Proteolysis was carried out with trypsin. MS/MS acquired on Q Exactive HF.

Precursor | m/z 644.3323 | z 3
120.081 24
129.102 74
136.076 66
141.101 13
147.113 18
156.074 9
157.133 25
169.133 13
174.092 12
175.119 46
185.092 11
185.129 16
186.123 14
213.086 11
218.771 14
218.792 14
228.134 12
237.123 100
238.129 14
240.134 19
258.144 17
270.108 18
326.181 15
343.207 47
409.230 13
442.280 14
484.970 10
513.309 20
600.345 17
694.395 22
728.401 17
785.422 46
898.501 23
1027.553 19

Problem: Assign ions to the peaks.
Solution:
  175.119 y1 +R
  343.207 y3 +PA
  442.280 y4 +V
  513.309 y5 +A
  600.345 y6 +S
  728.401 y8 +GA
  785.422 y9 +G
  898.501 y10 +L
  1027.553 y11 +E
  326.181 y3-NH3
  237.123 a2
  185.092 int. PD-CO
  213.086 int. PD
  228.134 int. LGG
  240.134 int. EK-H2O
  258.144 int. EK
  270.108 int. PDG
  136.076 imm. Y

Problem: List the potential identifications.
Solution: TYPDGLEKELGGASAVPAR (confidence 99%)

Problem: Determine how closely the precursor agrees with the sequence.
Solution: The calculated m/z is 644.3338, so the error is -2.3 ppm.

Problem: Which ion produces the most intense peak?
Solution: m/z 237.123 is labelled a2, which refers to the first 2 residues (TY), charge 1+, minus CO.

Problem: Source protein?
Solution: NADH dehydrogenase [ubiquinone] 1 beta subcomplex subunit 8, mitochondrial (ALT_2922, A0AAN4T957, Aspergillus lentulus), residues 195 to 213.

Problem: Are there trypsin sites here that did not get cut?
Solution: 1, located after K8.